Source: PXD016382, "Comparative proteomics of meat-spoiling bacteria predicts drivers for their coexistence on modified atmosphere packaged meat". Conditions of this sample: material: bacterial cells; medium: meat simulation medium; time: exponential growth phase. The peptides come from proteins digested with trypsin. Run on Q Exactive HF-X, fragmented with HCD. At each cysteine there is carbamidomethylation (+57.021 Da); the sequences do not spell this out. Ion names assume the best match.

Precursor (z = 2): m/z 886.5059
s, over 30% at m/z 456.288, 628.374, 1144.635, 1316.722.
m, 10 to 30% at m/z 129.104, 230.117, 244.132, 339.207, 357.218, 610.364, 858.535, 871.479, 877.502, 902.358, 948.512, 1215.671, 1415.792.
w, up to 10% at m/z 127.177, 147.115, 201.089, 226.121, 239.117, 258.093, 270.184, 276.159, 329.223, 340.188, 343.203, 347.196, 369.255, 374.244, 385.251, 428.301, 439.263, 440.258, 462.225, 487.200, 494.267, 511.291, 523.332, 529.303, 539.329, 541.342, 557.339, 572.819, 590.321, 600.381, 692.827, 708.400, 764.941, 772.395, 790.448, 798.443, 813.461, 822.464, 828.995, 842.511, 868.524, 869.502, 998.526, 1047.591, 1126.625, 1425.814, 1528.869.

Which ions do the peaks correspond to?
147.115 y1 +K; 276.159 y2 +E; 347.196 y3 +A; 462.225 y4 +D; 590.321 y5 +K; 790.448 y7 +SL; 948.512 y9 +GT; 1047.591 y10 +V; 1144.635 y11 +P; 572.819 y11(2+); 1215.671 y12 +A; 1316.722 y13 +T; 1415.792 y14 +V; 708.400 y14(2+); 1528.869 y15 +L; 764.941 y15(2+); 828.995 y16(2+) +K; 244.132 b2 +DK; 357.218 b3 +L; 456.288 b4 +V; 557.339 b5 +T; 628.374 b6 +A; 1425.814 b14; 129.104 y1-H2O; 1126.625 y11-H2O; 226.121 b2-H2O; 339.207 b3-H2O; 340.188 b3-NH3; 439.263 b4-NH3; 539.329 b5-H2O; 610.364 b6-H2O; 329.223 a3; 600.381 a6; 877.502 precursor-H2O(2+); 201.089 int AE; 385.251 int LVTA

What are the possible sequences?
DKLVTAPVGTSLKDAEK
Confidence in the match: high

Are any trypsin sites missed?
2 found, after K2 and K13.

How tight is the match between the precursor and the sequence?
m/z (calc) = 886.4936; error = +13.8 ppm.

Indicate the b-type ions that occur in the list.
b2, b3, b4, b5, b6 and b14.